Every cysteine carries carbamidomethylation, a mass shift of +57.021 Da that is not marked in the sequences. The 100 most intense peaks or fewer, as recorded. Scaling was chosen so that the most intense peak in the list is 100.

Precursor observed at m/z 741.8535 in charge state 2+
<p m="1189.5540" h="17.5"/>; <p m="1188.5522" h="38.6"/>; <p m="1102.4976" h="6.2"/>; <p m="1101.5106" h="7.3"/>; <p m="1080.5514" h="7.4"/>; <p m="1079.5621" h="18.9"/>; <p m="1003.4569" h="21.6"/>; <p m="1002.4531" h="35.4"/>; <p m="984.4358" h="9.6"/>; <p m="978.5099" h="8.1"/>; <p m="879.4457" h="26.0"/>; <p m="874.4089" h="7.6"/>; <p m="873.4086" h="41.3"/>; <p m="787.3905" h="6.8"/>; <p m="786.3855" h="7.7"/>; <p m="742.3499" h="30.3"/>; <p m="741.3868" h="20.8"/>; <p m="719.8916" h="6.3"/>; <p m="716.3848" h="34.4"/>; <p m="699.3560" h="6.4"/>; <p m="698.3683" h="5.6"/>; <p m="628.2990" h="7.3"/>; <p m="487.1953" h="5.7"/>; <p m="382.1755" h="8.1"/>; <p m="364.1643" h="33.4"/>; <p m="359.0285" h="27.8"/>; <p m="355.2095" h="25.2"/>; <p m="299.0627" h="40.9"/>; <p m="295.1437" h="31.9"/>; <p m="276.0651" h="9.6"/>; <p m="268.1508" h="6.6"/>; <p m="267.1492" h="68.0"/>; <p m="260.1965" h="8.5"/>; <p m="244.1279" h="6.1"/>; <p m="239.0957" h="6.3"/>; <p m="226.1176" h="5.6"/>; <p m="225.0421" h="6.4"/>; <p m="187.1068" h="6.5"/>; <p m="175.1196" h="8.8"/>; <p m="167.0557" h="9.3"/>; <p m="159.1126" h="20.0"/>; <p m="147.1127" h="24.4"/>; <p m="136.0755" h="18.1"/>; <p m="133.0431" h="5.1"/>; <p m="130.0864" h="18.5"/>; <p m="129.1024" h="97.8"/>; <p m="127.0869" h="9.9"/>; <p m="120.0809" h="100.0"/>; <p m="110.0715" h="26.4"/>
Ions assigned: y1 147.11, y3 355.21, y6 628.30, y7 699.36, y8 786.39, y9 873.41, y10 1002.45, y11 1101.51, y12 1188.55, b2 295.14, b3 382.18, y1-H2O 129.10, y1-NH3 130.09, y10-H2O 984.44, b3-H2O 364.16, a2 267.15, internal SV-CO 159.11, internal SV 187.11, imm. H 110.07, imm. F 120.08, a2 iso1 268.15, y8 iso1 787.39, y9 iso1 874.41, y10 iso1 1003.46, y12 iso1 1189.55
Peptide call: FFSVESSASGEHAK (confidence 90%)
Chemical formula: C65H95N17O23
Precursor mass error: +9.3 ppm
Cleavages seen: 9 of 13
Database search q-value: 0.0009

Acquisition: Taxon: Dreissena polymorpha. Proteins were digested with trypsin. The mass spectrometer was Q Exactive HF.